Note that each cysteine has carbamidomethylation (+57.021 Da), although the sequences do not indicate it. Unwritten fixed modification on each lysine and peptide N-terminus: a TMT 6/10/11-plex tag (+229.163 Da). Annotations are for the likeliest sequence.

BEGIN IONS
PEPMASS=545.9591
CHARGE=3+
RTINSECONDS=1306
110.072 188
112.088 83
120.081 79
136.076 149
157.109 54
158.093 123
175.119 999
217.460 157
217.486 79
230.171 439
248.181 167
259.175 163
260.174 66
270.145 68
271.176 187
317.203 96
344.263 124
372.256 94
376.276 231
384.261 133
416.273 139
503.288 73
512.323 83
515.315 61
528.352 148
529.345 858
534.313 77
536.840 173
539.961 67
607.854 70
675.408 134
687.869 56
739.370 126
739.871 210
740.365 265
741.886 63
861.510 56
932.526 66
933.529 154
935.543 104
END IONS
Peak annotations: 175.119 y1 +R, 534.313 b5^2, 607.854 b6^2 +F, 687.869 b7^2 +C, 157.109 y1-H2O, 158.093 y1-NH3, 539.961 parent-H2O^3, 112.088 imm. R-NH3, 120.081 imm. F, 136.076 imm. Y, 230.171 cleaved tag
Suggested sequence: KTYSEFCSR, probability 0.98
PTMs: only the fixed ones | Molecular formula: C66[13C]8H116N16[15N]2O21S | Backbone bonds with an ion: 4 of 8 | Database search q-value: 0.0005 | Neutral mass: 1634.855 Da | Order not shown by the fragments: K1-E5

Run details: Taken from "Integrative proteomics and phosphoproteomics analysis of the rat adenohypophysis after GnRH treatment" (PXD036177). The analysed material came from Rattus norvegicus. Sample details: material: adenohypophysis; multiplexed conditions: negative control and GnRH (gonadorelin) treated. The proteins had been digested by trypsin. The instrument in this experiment was Q Exactive HF; ions were fragmented by HCD.